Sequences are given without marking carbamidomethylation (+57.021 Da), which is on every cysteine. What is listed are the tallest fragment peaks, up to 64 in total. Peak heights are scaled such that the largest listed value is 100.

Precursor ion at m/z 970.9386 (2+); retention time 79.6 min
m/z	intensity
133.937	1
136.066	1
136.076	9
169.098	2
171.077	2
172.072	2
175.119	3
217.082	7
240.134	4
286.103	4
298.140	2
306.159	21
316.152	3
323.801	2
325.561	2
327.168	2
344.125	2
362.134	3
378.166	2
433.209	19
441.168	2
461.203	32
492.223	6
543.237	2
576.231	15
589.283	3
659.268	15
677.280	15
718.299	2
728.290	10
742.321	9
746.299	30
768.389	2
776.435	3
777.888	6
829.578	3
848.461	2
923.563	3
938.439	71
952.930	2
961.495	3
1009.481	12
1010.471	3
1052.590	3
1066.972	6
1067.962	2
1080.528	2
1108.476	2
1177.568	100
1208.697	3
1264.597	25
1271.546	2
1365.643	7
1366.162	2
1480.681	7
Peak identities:
175.119,y1
306.159,y2
492.223,y4
742.321,y6
938.439,y8
1009.481,y9
1080.528,y10
1177.568,y11
589.283,y11^2
1264.597,y12
1365.643,y13
1480.681,y14
362.134,b3
461.203,b4
576.231,b5
677.280,b6
344.125,b3-H2O
659.268,b6-H2O
746.299,b7-H2O
171.077,a2
433.209,a4
169.098,PA internal
217.082,DT internal
240.134,PAA internal
298.140,VDT-H2O internal
316.152,VDT internal
327.168,SPAA internal
378.166,YVD internal
136.076,imm. Y
Rank 1: [Gln->pyro-Glu]-QSYVDTSPAAPVSYADMR
ID confidence: secure
PTMs: cyclisation to pyroglutamate on the N-terminus | Chemical formula: C84H125N21O30S | Theoretical neutral mass: 1939.8622 Da | Error: +0.2 ppm | Protein match: Insulin receptor substrate 1 (IRS1, P35568) | Organism: Homo sapiens | Precursor neutral mass: 1939.863 Da | Order taken from the database: Q1-Y3, P11-V12, S13-Y14, A15-D16

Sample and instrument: The sample derives from Homo sapiens. Conditions of this sample: strain: U2OS; extract: His10-SUMO-2 conjugate purification (denaturing). The protease here was trypsin. Peptides were fragmented with HCD.